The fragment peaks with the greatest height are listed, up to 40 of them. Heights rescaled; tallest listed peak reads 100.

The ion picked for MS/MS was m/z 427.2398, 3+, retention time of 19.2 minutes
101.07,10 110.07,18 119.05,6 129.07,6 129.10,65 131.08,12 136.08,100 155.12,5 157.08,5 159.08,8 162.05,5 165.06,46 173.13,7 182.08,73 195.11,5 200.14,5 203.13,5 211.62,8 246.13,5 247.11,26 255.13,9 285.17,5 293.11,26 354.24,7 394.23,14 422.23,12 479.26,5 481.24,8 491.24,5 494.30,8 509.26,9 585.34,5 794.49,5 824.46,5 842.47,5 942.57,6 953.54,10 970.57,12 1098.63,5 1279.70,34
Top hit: KAKQEKVSAQY
Certainty: 90%
Modifications: none
Theoretical neutral mass: 1278.6932 Da
Observed mass: 1278.698 Da
Residues the ladder does not order: K1-A2, K3-E5, K6-A9
Peak identities:
182.08  y1
200.14  b2
585.34  b5
970.57  b9
1098.63  b10
293.11  y2-NH3
794.49  b7-H2O
953.54  b9-NH3
942.57  a9
1279.70  p
101.07  imm(Q)
136.08  imm(Y)

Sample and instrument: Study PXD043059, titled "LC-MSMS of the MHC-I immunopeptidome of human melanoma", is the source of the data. In terms of species, the sample is from Homo sapiens. Sample conditions: extract: MHC class I immunoprecipitated peptides. Digestion: none; peptides measured without protease treatment. The peptides were measured on orbitrap.